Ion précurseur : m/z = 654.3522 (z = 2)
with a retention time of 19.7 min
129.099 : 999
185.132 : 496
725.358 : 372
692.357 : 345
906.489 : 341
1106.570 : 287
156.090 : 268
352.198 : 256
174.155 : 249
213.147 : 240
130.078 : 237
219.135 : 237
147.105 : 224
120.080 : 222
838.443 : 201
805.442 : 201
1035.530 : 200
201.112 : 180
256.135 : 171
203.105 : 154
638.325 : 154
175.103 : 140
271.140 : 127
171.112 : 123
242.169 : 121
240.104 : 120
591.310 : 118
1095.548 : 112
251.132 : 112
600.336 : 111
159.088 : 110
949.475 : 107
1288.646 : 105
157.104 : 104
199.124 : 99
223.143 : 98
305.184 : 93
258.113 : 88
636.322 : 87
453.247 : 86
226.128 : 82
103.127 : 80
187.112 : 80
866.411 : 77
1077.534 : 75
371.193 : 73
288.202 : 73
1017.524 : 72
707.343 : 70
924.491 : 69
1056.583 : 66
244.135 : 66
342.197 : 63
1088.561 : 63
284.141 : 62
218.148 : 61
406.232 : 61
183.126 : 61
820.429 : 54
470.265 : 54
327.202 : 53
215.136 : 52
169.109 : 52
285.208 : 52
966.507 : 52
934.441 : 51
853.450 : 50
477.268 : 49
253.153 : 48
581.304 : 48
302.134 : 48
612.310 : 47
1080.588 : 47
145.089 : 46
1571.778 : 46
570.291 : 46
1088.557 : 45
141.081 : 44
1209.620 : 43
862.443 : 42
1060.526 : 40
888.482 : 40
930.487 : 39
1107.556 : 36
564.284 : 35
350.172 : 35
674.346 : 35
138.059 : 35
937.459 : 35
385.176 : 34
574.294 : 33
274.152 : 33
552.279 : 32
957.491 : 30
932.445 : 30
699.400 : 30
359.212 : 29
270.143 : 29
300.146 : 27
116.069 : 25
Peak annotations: 342.197 (b3) | 352.198 (y3) | 453.247 (y4) | 470.265 (b4) | 564.284 (y5-NH3) | 581.304 (y5) | 638.325 (y6) | 707.343 (y7-H2O) | 725.358 (y7) | 820.429 (y8-H2O) | 838.443 (y8) | 949.475 (y9-NH3) | 966.507 (y9) | 1077.534 (y10-H2O) | 1095.548 (y10)
Likeliest peptide: VLEQLSGQTPVH
Certainty: secure, 99%
Modifications: none
Molecular formula: C57H94N16O19
Theoretical neutral mass: 1306.6881 Da
Error: +1.3 ppm
Matched intensity: 16%
Bonds covered: 8 of 11
Observed mass: 1306.690 Da
Order not fixed by the main ion series: V1-L2, P10-H12

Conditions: The protease used was trypsin.